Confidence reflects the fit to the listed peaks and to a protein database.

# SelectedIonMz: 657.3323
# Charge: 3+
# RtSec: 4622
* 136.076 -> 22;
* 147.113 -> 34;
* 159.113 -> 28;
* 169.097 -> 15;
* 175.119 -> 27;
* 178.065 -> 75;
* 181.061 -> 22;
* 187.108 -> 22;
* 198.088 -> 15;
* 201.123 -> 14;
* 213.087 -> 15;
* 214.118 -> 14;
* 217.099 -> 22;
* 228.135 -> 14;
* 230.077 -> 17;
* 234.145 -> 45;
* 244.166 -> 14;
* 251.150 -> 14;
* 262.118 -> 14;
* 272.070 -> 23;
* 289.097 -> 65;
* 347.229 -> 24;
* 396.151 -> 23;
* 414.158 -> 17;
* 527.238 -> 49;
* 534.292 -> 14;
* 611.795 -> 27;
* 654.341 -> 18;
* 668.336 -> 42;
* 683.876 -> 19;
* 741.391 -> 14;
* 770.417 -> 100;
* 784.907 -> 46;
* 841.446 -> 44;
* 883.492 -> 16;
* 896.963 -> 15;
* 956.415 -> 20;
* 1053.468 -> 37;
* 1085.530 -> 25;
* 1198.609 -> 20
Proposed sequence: C[Carbamidomethyl]QLSDQQVREELHISK
Certainty: 90%
Also possible: nothing close
Intensity explained: 30% | Protein match: MICOS complex subunit MIC60-1 (immt-1, Q22505)
Marked peaks:
- y1, 147.113
- y2, 234.145
- b2-NH3, 272.070
- b2, 289.097
- y3, 347.229
- y11^2+, 683.876
- y12^2+, 741.391
- y13^2+, 784.907
- y14^2+, 841.446
- y15-NH3^2+, 896.963

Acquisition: The study covers Caenorhabditis elegans and Homo sapiens. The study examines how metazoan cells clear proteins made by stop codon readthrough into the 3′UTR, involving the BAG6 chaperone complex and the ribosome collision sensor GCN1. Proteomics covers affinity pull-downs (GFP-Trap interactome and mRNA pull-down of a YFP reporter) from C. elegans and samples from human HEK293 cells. The digest was prepared with trypsin. Acquisition details: instrument Q Exactive HF, fragmentation HCD.